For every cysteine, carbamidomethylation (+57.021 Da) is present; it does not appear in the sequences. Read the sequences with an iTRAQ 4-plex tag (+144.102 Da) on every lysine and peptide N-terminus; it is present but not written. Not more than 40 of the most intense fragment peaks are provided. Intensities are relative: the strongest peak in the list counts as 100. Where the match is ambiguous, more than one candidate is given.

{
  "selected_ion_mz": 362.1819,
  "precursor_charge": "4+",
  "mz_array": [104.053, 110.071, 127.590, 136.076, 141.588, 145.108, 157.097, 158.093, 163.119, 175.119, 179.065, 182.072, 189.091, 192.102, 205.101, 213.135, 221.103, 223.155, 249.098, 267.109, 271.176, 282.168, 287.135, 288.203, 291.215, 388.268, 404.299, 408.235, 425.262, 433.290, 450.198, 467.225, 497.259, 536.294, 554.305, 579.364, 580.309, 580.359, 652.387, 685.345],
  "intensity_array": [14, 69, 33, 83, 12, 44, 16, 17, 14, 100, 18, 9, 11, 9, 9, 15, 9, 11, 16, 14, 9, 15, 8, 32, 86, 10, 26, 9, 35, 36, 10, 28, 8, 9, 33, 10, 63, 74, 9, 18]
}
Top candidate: HTNYTMEHIR
Reliability: 50%
Lower-ranked matches: HTNYTMEHLR, 50%
The sequence fits with Ile and with Leu.
Observed mass: 1444.698 Da
Fragment matches, assuming the first: 104.053 = immonium M, 110.071 = immonium H, 136.076 = immonium Y, 141.588 = b1++, 145.108 = intact tag, 158.093 = y1-NH3, 175.119 = y1, 213.135 = y3++, 249.098 = internal-EH-H2O, 267.109 = internal-EH, 271.176 = y2-NH3, 282.168 = b1, 288.203 = y2, 408.235 = y3-NH3, 425.262 = y3, 497.259 = b3, 536.294 = y4-H2O, 554.305 = y4, 685.345 = y5

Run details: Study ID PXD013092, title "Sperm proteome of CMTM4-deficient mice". The sample under study is from Mus musculus. Recorded for this sample: material: sperm; itraq mix: Cmtm4 knockout and wild type. Proteolysis: trypsin. The spectra were recorded on Q Exactive.